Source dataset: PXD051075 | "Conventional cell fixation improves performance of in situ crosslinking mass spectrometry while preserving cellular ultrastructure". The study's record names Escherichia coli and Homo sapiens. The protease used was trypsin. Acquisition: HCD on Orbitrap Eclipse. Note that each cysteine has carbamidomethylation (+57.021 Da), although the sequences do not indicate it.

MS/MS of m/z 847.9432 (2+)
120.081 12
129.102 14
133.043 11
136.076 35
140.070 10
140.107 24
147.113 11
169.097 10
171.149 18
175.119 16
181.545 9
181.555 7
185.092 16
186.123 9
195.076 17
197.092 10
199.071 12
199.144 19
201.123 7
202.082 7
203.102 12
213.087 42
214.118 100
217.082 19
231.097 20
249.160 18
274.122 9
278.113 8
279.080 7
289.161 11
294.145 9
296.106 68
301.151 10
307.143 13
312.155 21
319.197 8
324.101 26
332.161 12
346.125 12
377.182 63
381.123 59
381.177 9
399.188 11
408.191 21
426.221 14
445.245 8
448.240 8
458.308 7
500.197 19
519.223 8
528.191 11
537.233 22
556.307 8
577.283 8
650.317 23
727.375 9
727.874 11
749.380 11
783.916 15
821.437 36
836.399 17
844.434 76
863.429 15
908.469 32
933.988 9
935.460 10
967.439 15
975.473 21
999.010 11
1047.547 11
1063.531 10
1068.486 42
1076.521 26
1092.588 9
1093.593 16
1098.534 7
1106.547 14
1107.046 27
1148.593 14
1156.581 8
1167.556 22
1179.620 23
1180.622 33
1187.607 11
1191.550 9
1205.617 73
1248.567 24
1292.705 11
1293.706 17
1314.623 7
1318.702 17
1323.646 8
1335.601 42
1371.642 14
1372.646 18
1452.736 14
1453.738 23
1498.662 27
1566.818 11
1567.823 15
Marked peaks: y1 = 147.113, y2 = 307.143, y3 = 408.191, y4 = 537.233, y5 = 650.317, y6 = 749.380, y7 = 863.429, y8 = 1047.547, y9 = 1148.593, y10 = 1205.617, y11 = 1318.702, b2 = 214.118, b3 = 377.182, y1-H2O = 129.102, y4-H2O = 519.223, y10-H2O = 1187.607, b2-NH3 = 197.092, a2 = 186.123, Imm-C(cam) = 133.043, Imm-Y = 136.076
Top candidate: VNYIGTK[+56.0262]NVIETCK (highly likely)
Elemental formula: C74H123N19O24S
Monoisotopic mass: 1693.8709 Da
Precursor mass error: +0.6 ppm
Matched intensity: 26%
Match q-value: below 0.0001
From protein: Sterol-4-alpha-carboxylate 3-dehydrogenase, decarboxylating (NSDHL, Q15738)
Observed mass: 1693.872 Da
Residues whose order the peaks leave open: V1-N2